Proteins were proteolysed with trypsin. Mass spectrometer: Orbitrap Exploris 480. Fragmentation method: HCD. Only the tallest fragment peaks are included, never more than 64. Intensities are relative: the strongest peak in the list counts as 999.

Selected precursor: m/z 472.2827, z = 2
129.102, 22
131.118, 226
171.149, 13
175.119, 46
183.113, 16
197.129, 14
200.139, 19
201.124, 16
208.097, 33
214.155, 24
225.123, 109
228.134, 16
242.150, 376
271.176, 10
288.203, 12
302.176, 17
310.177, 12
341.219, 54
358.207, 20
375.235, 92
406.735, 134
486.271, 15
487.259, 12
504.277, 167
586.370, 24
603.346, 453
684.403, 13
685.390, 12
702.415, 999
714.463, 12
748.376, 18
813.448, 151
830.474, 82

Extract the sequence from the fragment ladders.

At charge 2+, a precursor m/z of 472.2827 gives a neutral mass of 942.551 Da.

y series, read from the C-terminus, starting from water plus a proton (19.018):
y1 175.119: +156.101 = R
y2 288.203: +113.084 = L/I
y3 375.235: +87.032 = S
y4 504.277: +129.042 = E
y5 603.346: +99.069 = V
y6 702.415: +99.069 = V
y7 830.474: +128.059 = Q
Remaining mass between the last y ion and MH+: 113.08 = L/I

b ladder (N-terminus first), start = proton (1.007):
b2 242.150: +241.143 = a gap, perhaps L/I + Q
b3 341.219: +99.069 = V

The peptide comes out as LQVVESLR, calculated mass 942.550 Da. The mass differences alone cannot distinguish L from I.

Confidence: firm, 99%
Peak annotations:
* 175.12 = y1
* 183.11 = int. SL-H2O
* 200.14 = int. QV-CO
* 201.12 = int. SL
* 214.16 = a2
* 225.12 = b2-NH3
* 228.13 = int. QV
* 242.15 = b2
* 271.18 = y2-NH3
* 288.20 = y2
* 302.18 = y5^2
* 341.22 = b3
* 358.21 = y3-NH3
* 375.24 = y3
* 406.74 = y7-H2O^2
* 486.27 = y4-H2O
* 504.28 = y4
* 603.35 = y5
* 684.40 = y6-H2O
* 685.39 = y6-NH3
* 702.42 = y6
* 813.45 = y7-NH3
* 830.47 = y7